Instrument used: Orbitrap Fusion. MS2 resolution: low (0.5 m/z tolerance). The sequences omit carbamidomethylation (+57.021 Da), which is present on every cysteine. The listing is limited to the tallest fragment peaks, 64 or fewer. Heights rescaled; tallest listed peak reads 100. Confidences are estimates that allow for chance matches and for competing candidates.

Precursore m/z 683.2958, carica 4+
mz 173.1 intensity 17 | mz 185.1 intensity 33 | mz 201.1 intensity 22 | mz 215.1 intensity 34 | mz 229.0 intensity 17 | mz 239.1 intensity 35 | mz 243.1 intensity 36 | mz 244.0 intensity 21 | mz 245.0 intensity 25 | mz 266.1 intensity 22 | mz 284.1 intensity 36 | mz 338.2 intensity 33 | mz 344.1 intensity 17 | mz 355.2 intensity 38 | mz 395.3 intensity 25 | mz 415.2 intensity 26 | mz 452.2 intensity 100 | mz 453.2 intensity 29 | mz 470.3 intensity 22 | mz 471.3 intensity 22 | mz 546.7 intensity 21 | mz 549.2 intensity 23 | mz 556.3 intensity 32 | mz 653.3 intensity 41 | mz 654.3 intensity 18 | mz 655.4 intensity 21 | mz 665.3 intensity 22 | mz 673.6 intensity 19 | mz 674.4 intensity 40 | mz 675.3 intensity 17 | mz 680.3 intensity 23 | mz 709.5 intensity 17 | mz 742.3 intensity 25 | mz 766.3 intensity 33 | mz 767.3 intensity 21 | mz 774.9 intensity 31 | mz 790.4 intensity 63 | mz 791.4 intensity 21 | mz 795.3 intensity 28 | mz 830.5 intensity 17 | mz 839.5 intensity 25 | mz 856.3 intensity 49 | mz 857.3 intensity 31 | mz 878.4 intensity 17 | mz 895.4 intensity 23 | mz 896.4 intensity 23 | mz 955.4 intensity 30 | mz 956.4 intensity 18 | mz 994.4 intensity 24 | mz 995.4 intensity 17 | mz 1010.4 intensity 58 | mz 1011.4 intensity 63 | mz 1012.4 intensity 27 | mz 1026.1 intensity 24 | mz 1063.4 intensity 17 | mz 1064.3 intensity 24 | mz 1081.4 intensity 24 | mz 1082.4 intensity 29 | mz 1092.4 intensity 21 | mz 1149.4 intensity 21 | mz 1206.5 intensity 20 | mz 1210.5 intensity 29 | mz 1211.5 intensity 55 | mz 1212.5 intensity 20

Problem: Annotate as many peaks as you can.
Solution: y1+ at 185.1, b2+ at 239.1, b3+ at 338.2, b4+ at 452.2, b4+ iso1 at 453.2, y9++ at 546.7, b5+ at 549.2, y4+ at 556.3, y11++ at 653.3, b6+ at 680.3, y6+ at 742.3, y13++ at 774.9, b7+ at 795.3, y14-H2O++ at 830.5, y14++ at 839.5, y7+ at 856.3, y7+ iso1 at 857.3, y8+ at 955.4, y8+ iso1 at 956.4, y17++ at 1026.1, y18-H2O++ at 1082.4, y9+ at 1092.4, y10+ at 1206.5

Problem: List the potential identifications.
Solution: THVNPMDEEENEVNHVNGEQENR(+10.01)
Match confidence: 0.99

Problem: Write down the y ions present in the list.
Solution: y1, y4, y6, y7, y8, y9, y10, y11, y13, y14 and y17.